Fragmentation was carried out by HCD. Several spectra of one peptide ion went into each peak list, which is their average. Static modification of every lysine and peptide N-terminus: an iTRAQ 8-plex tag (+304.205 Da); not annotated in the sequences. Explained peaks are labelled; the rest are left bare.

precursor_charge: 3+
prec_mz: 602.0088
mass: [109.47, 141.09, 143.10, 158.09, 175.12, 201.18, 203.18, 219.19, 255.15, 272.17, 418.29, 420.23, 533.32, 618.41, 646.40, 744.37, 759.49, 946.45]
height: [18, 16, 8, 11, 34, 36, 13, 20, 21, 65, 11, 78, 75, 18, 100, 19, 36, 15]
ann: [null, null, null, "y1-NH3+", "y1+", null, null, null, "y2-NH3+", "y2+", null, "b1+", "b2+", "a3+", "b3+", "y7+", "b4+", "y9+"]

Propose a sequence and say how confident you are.
DLLIVTTGSQAEPR
Conf.: very strong, 99%

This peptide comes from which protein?
Ribonuclease J (RNJ, Q84W56), residues 396 to 409.